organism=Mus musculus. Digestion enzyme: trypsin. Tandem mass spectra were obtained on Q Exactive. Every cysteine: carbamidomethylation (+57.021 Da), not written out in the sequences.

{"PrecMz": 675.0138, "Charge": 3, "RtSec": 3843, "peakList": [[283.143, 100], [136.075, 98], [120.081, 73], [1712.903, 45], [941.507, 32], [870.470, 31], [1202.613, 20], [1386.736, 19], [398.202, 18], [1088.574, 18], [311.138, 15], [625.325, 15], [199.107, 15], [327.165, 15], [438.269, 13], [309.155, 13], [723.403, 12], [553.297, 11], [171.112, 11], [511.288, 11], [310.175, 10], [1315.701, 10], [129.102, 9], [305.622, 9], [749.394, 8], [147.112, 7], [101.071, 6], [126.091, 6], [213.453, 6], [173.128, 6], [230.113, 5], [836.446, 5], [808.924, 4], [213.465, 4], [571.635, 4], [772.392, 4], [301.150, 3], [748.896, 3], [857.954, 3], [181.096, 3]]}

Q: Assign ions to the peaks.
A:
101.071: imm. Q
120.081: imm. F
126.091: imm. K(ac)-NH3
129.102: y(1)-H2O
136.075: imm. Y
147.112: y(1)
171.112: internal PT-CO
181.096: internal PT-H2O
199.107: internal PT
230.113: internal TQ
283.143: a(2)
301.150: internal TQA
309.155: internal PTQ-H2O
310.175: y(2)
311.138: b(2)
327.165: internal PTQ
398.202: internal PTQA
438.269: y(3)
511.288: internal PTQAL
553.297: y(4)
571.635: y(14)(3+)
625.325: internal PTQALN
723.403: y(5)
748.896: y(12)-H2O(2+)
749.394: y(12)-NH3(2+)
870.470: y(6)
941.507: y(7)
1088.574: y(8)
1202.613: y(9)
1315.701: y(10)
1386.736: y(11)
1712.903: y(14)

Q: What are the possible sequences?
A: YFPTQALNFAFK[+42.0106]DKYK (prob. 99%)